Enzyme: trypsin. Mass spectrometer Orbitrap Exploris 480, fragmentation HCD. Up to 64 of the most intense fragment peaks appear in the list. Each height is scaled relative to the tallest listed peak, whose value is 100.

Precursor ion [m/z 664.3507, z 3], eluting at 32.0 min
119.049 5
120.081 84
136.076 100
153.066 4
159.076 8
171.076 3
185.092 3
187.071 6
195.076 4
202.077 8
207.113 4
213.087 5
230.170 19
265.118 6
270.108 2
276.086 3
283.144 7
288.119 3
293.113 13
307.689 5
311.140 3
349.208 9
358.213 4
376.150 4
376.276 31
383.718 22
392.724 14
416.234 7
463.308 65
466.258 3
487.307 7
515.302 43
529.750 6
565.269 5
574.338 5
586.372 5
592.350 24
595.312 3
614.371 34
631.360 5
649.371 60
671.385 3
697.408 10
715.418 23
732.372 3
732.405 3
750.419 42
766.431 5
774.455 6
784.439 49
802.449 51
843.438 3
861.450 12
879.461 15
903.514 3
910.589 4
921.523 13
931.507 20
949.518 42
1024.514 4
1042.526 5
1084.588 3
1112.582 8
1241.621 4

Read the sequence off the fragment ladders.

Precursor m/z = 664.3507, charge = 3+, neutral mass = 1990.030 Da.

y series, reading in from the C-terminus, initial value water plus a proton (19.018):
y1 376.276: +357.258 = K(+229.16)
y2 463.308: +87.032 = S
y3 592.350: +129.042 = E
y4 649.371: +57.021 = G
y5 750.419: +101.048 = T
y6 879.461: +129.042 = E
y7 1042.526: +163.065 = Y
MH+ minus the last y ion: 948.51 = a gap (residues unknown)

Reading the b ions from the N-terminus, with a proton (1.007) as the start:
b 416.234: +415.227 = possibly W, or A + D, or E + G, after taking off the terminal +229.16 (order not shown)
b 515.302: +99.068 = V
b 614.371: +99.069 = V
b 715.418: +101.047 = T
b 802.449: +87.031 = S
b 949.518: +147.069 = F
b 1112.582: +163.064 = Y
b 1241.621: +129.039 = E

Result: <gap 415.227>VVTSFYETGESK(+229.16), incomplete where a mass is shown.

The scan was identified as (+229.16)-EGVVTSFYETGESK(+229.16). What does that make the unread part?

415.227 Da is (+229.16)-EG, whose residues add up to 415.227.
Whole peptide: calculated 1990.030 Da, measured 1990.030.

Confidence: 0.99
Ion assignments:
immonium F: 120.081
immonium Y: 136.076
internal-TG: 159.076
internal-GE: 187.071
whole tag: 230.170
internal-YE-CO: 265.118
internal-ETG-H2O: 270.108
internal-FY-CO: 283.144
internal-ETG: 288.119
internal-YE: 293.113
internal-FY: 311.140
y(1): 376.276
b(2): 416.234
y(2): 463.308
a(3): 487.307
b(3): 515.302
y(3)-H2O: 574.338
a(4): 586.372
y(3): 592.350
b(4): 614.371
y(4)-H2O: 631.360
y(4): 649.371
b(5)-H2O: 697.408
b(5): 715.418
y(5)-H2O: 732.405
y(5): 750.419
a(6): 774.455
b(6)-H2O: 784.439
b(6): 802.449
y(6)-H2O: 861.450
y(6): 879.461
a(7): 921.523
b(7)-H2O: 931.507
b(7): 949.518
y(7)-H2O: 1024.514
y(7): 1042.526
a(8): 1084.588
b(8): 1112.582
b(9): 1241.621